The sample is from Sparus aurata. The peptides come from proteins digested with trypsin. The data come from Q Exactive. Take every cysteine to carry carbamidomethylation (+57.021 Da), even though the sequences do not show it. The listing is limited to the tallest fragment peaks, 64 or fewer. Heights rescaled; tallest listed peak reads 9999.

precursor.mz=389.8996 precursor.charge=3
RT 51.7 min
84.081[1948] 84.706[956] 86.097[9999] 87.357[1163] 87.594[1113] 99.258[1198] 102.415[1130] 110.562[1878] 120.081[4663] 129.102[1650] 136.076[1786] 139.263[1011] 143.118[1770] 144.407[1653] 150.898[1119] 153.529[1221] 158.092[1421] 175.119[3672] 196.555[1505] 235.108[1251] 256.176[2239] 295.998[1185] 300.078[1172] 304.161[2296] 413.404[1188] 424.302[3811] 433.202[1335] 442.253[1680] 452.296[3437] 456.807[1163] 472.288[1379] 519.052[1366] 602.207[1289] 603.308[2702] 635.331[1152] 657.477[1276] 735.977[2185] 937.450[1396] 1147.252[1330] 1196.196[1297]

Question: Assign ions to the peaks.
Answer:
ion	m/z
immonium L/I	86.10
b2-NH3²⁺	120.08
a4	424.30
y1	175.12
b4	452.30
y5	603.31
y2	304.16
b2	256.18
y1-NH3	158.09
y3	433.20

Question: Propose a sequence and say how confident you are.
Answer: RVPVLGLEER (0.99)

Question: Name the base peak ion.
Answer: Ion: immonium L/I. m/z: 86.097. Corresponds to the immonium ion of leucine or isoleucine.

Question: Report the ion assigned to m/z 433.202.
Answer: Assignment for m/z 433.202: y3, i.e. the last 3 residues (EER), charge 1+.

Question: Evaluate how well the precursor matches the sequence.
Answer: The calculated m/z is 389.8997, so the error is -0.2 ppm.

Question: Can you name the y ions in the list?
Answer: y1, y2, y3 and y5.